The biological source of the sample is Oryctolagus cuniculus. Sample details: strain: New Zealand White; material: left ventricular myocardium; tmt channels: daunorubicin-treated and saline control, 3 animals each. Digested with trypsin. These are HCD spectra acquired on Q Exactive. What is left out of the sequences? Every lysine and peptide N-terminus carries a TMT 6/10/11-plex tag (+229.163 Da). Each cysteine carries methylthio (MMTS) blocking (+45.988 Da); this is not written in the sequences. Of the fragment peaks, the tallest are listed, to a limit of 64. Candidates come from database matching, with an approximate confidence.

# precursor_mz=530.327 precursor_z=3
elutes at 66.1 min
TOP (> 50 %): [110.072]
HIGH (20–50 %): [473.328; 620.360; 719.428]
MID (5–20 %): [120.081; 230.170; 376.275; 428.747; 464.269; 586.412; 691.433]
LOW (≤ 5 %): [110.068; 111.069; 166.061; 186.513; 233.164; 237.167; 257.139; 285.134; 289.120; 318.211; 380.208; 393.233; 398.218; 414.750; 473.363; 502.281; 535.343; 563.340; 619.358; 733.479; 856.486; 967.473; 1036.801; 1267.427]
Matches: {"YAVGVHFLPK": "almost certain"}
Mods: only the fixed ones
Molecular formula: C72[13C]8H123N15[15N]2O16
Matched intensity: 94%
Backbone bonds with an ion: 9 of 9
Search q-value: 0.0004
Explained peaks: 110.072 [immonium H]; 473.328 [y2]; 719.428 [b5]; 620.360 [b4]; 376.275 [y1]; 230.170 [tag ion]; 428.747 [b6++]; 120.081 [immonium F]; 464.269 [b2]; 691.433 [a5]; 586.412 [y3]; 563.340 [b3]; 285.134 [internal HF]; 257.139 [internal HF-CO]; 393.233 [b1]; 535.343 [a3]; 856.486 [b6]; 733.479 [y4]; 237.167 [y2++]; 502.281 [b7++]; 398.218 [internal HFL]